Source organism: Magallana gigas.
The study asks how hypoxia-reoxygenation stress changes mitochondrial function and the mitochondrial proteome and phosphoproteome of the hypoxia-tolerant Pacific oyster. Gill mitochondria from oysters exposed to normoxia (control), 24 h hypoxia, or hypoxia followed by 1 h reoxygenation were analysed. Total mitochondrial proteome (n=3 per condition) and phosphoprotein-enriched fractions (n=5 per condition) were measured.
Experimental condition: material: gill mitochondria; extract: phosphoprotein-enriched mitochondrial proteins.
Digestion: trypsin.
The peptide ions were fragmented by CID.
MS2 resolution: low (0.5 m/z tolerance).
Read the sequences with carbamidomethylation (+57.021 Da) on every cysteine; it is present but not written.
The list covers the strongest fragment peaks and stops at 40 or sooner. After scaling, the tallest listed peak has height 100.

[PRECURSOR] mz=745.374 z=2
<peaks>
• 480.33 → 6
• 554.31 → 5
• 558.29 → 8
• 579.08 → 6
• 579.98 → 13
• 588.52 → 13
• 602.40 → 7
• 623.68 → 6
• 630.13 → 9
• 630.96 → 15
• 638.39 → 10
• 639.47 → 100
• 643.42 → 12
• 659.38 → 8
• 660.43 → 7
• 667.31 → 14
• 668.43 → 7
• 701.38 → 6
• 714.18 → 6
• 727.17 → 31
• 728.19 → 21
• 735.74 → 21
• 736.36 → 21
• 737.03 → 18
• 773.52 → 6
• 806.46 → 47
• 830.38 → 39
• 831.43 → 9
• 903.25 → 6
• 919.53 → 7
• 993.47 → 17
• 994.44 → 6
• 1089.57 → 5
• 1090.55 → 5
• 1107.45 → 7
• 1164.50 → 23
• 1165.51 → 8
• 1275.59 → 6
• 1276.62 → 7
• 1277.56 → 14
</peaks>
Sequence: LVIGNYGNTGYYR
Confidence: 0.99
Modified residues: none | Monoisotopic mass: 1488.7361 Da | Matched intensity: 48% | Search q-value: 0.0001 | Species: Magallana gigas | Measured neutral mass: 1488.733 Da | Stretches of unproven order: L1-V2, G7-N8, G10-R13
Identified fragments:
y11^2	639.47
y7	830.38
y10	1164.50
p-H2O^2	736.36
y8	993.47
y11	1277.56
b6-NH3	643.42
y4	558.29
y10 isotope	1165.51
y5	659.38
y9	1107.45
b5-NH3	480.33
y8 isotope	994.44
y9^2	554.31
y9-H2O	1089.57